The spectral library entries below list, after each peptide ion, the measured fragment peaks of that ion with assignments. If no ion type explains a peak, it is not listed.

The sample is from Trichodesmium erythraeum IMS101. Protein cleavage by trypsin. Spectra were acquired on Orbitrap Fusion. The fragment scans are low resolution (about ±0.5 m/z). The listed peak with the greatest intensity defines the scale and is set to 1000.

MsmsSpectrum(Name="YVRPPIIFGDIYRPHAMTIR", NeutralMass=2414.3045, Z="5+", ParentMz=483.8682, ions=[
    (136.04,832,"immonium Y"),
    (175.05,403,"y1"),
    (235.08,302,"a2"),
    (389.04,170,"y3"),
    (419.15,450,"b3"),
    (516.21,317,"b4"),
    (517.21,142,"b4 iso1"),
    (520.18,133,"y4"),
    (564.22,365,"y14^3"),
    (591.23,187,"y5"),
    (629.22,561,"y10^2"),
    (686.72,298,"y11^2"),
    (715.26,1000,"y12^2"),
    (726.35,301,"b6"),
    (789.30,988,"y13^2"),
    (825.37,541,"y7"),
    (826.33,248,"y7 iso1")
])
How sure: secure

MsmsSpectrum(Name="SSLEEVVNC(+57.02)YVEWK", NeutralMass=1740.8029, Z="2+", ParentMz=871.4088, ions=[
    (129.10,327,"y1-18"),
    (136.03,457,"immonium Y"),
    (147.12,405,"y1"),
    (159.00,358,"immonium W"),
    (288.13,301,"b3"),
    (333.14,990,"y2"),
    (417.10,656,"b4"),
    (462.08,700,"y3"),
    (546.11,356,"b5"),
    (561.21,518,"y4"),
    (627.11,257,"b6-18"),
    (724.16,244,"y5"),
    (866.32,259,"y6-18"),
    (884.33,407,"y6"),
    (998.35,860,"y7"),
    (999.38,443,"y7 iso1"),
    (1097.34,1000,"y8"),
    (1098.22,594,"y8 iso1"),
    (1196.38,343,"y9")
])
How sure: secure

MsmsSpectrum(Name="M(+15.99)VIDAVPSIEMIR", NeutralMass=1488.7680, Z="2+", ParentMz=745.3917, ions=[
    (175.06,65,"y1"),
    (219.04,381,"a2"),
    (247.08,166,"b2"),
    (343.10,50,"b3-17"),
    (360.12,165,"b3"),
    (419.19,78,"y3"),
    (475.14,79,"b4"),
    (518.21,47,"a5"),
    (546.18,73,"b5"),
    (548.21,43,"y4"),
    (827.38,42,"y7-18"),
    (845.34,1000,"y7"),
    (944.38,129,"y8"),
    (945.37,59,"y8 iso1"),
    (998.42,61,"y9-17"),
    (1015.46,291,"y9"),
    (1016.42,129,"y9 iso1"),
    (1112.53,57,"y10-18"),
    (1130.44,363,"y10"),
    (1131.45,172,"y10 iso1"),
    (1225.60,50,"y11-18"),
    (1243.58,255,"y11"),
    (1244.55,167,"y11 iso1")
])
How sure: secure

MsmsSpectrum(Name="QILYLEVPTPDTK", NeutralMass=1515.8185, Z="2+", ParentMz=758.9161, ions=[
    (136.04,550,"immonium Y"),
    (214.11,706,"a2"),
    (225.01,385,"b2-17"),
    (242.09,273,"b2"),
    (248.10,354,"y2"),
    (338.19,302,"b3-17"),
    (355.09,719,"b3"),
    (460.13,1000,"y4"),
    (461.14,293,"y4 iso1"),
    (561.24,288,"y5"),
    (658.26,779,"y6"),
    (742.35,712,"b6-18"),
    (841.39,385,"b7-18"),
    (886.30,395,"y8"),
    (1162.52,291,"y10")
])
How sure: secure